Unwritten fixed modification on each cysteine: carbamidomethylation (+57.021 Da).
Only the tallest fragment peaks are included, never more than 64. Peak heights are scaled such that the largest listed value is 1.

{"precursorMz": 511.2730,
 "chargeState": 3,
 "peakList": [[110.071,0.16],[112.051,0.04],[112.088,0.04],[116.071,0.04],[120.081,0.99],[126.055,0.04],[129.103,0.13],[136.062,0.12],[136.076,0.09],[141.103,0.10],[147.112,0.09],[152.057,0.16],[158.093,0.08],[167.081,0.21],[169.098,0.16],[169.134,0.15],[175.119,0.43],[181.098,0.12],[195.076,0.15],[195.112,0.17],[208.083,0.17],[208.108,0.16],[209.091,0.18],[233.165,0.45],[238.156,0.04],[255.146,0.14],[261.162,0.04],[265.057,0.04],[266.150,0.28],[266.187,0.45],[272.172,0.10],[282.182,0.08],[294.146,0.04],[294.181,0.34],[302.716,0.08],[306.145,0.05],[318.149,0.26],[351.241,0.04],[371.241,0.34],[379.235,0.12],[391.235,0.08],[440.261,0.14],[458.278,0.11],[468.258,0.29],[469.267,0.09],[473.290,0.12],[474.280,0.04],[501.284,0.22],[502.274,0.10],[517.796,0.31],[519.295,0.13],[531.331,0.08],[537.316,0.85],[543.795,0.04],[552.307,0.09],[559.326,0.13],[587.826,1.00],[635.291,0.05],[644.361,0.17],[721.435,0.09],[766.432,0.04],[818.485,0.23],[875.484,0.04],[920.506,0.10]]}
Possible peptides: {"QPPPVPPALPS(+79.97)PVR": 0.99}
Formula: C68H111N18O20P
Monoisotopic mass: 1530.7960 Da
Mass error: +0.8 ppm
Backbone bonds with an ion: 4 of 13
Organism: Neurospora crassa
Residues whose order the peaks leave open: Q1-V5, P6-L9, P10-S11, P12-V13
Peak annotations:
ion	m/z
y1	175.12
y3	371.24
y5	635.29
y5^2	318.15
b5	519.30
y1-NH3	158.09
y4-H3PO4	440.26
y5-H3PO4	537.32
y7-H3PO4	721.44
y8-H3PO4	818.49
y9-H3PO4^2	458.28
b2-H2O	208.11
b2-NH3	209.09
b3-NH3	306.15
b5-H2O	501.28
b8-H2O	766.43
int. PPA	266.15
int. PAL	282.18
int. PPV	294.18
int. PPAL	379.24
int. PPPV	391.24
int. PPVPPA	559.33
Imm-R-NH3	112.09

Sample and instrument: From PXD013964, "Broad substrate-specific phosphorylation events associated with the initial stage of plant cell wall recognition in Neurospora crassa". The sample was obtained from Neurospora crassa. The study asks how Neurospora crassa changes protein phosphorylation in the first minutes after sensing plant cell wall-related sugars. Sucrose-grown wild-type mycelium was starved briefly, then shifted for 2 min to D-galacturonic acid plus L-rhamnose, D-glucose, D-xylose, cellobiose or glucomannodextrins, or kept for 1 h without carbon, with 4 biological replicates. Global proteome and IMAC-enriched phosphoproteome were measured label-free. Recorded for this sample: strain: FGSC 2489; genotype: wild type; medium: Vogel's salts, pre-grown on 2% sucrose; treatment: D-xylose; dose: 2 mM; time: 2 minute; extract: IMAC phosphopeptide enrichment. Protein digestion was performed with trypsin. The instrument used was Q Exactive.